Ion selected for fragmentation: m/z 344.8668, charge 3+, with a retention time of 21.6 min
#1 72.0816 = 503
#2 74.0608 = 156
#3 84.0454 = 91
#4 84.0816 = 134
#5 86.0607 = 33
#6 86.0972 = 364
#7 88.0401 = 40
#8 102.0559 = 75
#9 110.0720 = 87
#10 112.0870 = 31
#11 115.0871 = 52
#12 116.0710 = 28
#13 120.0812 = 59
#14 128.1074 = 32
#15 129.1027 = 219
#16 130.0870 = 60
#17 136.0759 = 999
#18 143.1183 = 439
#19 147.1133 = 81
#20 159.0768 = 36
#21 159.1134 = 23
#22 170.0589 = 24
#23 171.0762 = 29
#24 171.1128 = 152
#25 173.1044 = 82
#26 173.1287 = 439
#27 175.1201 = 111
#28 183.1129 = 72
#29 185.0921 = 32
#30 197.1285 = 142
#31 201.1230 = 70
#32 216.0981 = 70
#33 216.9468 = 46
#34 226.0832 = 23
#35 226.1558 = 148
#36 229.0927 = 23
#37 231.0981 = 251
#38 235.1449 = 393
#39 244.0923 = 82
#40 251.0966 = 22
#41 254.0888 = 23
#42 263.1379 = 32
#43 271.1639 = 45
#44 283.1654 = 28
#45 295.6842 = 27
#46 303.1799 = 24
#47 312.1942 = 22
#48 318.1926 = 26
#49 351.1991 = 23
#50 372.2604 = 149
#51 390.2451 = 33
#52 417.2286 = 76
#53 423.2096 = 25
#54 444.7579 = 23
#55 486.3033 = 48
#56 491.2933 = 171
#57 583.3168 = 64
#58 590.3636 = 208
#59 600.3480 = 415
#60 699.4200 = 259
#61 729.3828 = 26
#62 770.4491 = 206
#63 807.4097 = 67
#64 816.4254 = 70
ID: YVAVNNPKK
How sure: very high
Molecular formula: C47H77N13O13
Explained intensity: 57%
Bonds covered: 6 of 8
Order taken from the database: Y1-V2, P7-K8
Peak labels: y1 +K 147.1133 | y1 2+ 74.0608 | y3 +PK 372.2604 | y4 +N 486.3033 | y5 +N 600.3480 | y6 +V 699.4200 | y7 +A 770.4491 | b2 +YV 263.1379 | y1-H2O 129.1027 | y1-NH3 130.0870 | y5-NH3 583.3168 | a2 235.1449 | int. VA-CO 143.1183 | int. VA 171.1128 | int. PK 226.1558 | int. NN 229.0927 | immonium V 72.0816 | immonium K-NH3 84.0816 | immonium Y 136.0759

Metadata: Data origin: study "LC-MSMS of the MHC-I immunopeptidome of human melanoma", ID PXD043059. Source organism: Homo sapiens. The sample: extract: MHC class I immunoprecipitated peptides. Proteolytic digestion was not part of the sample preparation. The experiment used orbitrap as its mass spectrometer.